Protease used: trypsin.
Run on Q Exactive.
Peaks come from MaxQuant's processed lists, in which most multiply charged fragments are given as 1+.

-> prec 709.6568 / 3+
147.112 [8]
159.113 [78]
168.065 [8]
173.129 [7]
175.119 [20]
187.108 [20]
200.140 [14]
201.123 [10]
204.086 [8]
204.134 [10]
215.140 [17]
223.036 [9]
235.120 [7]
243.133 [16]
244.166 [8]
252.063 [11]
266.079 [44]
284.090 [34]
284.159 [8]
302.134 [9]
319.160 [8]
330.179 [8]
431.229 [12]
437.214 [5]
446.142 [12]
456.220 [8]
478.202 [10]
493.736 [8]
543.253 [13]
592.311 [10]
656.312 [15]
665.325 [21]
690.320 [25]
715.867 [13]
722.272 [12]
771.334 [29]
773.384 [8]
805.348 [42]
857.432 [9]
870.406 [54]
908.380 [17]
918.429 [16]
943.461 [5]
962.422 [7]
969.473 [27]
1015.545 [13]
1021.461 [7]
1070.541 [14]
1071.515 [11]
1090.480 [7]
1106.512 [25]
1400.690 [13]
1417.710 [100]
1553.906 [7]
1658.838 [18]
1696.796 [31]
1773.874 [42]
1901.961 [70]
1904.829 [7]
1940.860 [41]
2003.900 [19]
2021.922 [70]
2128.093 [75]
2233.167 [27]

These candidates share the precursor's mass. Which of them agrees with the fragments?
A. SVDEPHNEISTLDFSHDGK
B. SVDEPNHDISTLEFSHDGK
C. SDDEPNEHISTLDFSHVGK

A
b and y ion matches: 16 for A, 11 for B and 3 for C.

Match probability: 0.99
Annotated peaks: y1 at 147.112, a2 at 159.113, b2 at 187.108, y2 at 204.134, b3 at 302.134, y3 at 319.160, y4 at 456.220, int(EPHN) at 478.202, y5 at 543.253, y6 at 690.320, y7 at 805.348, b8 at 908.380, y8 at 918.429, b17(2+) at 962.422, b9 at 1021.461, b10-H2O at 1090.480, y10 at 1106.512, y15 at 1696.796, y17 at 1940.860, y18-H2O at 2021.922